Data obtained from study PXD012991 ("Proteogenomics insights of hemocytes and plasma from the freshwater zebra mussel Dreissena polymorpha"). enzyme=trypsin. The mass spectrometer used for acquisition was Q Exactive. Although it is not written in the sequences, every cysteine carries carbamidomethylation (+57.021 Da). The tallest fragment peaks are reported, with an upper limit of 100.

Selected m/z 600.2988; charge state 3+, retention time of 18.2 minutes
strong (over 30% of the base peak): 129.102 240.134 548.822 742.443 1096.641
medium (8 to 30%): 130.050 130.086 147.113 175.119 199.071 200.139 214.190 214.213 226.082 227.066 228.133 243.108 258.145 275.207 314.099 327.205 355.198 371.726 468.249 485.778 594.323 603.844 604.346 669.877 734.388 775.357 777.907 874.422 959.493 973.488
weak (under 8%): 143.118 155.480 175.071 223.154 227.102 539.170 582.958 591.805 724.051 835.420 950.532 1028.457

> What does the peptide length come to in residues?
16 residues long.

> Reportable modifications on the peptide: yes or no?
Yes. Mods: acetylation on the N-terminus.

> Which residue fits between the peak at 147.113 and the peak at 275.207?
gap=128.094; residue=lysine (K); residue mass=128.095

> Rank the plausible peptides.
[+42.0106]-SDSENQPEKPAAVEKK
Confidence in the match: firm, 99%

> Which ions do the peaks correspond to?
ion	m/z
y1-H2O	129.102
y7	742.443
y10	1096.641
y10²⁺	548.822
internal PAA	240.134
b2-H2O	227.066
y2	275.207
b3-H2O	314.099
internal NQ	243.108
y1	147.113
y1-NH3	130.086
y11-NH3²⁺	604.346
internal PEK	355.198
internal EK	258.145
y7²⁺	371.726
y12²⁺	669.877
internal PEKPAA	594.323
y14²⁺	777.907
y11-H2O²⁺	603.844
b1	130.050
y13²⁺	734.388
y15²⁺	835.420
internal PE	227.102

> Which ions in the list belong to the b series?
b1.